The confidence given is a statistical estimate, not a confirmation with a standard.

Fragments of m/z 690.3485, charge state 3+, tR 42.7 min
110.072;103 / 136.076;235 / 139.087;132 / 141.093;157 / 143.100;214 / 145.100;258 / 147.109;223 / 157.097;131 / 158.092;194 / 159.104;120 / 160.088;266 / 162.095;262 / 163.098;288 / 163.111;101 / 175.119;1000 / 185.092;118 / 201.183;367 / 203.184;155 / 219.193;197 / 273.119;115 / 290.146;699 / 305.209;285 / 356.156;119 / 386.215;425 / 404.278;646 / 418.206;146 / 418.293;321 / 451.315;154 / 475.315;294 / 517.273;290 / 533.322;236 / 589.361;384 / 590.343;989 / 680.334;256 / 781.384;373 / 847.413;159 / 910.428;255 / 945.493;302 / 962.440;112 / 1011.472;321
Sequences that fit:
- (itraq8)-VANPSGN(deam)LTETYVQDR	0.60
- (itraq8)-VAN(deam)PSGNLTETYVQDR	0.35
Measured neutral mass: 2068.024 Da
Assigned peaks, assuming the first: 175.119 y1, 290.146 y2, 418.206 y3, 517.273 y4, 680.334 y5, 781.384 y6, 910.428 y7, 1011.472 y8, 404.278 b1, 475.315 b2, 589.361 b3, 945.493 b7, 158.092 y1-NH3, 273.119 y2-NH3, 157.097 int. PS-CO, 185.092 int. PS, 356.156 int. NPSG, 136.076 imm Y

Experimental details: Species: Homo sapiens. The sample: material: uterosacral ligament connective tissue. Proteins were subjected to digestion with trypsin. Run on Q Exactive.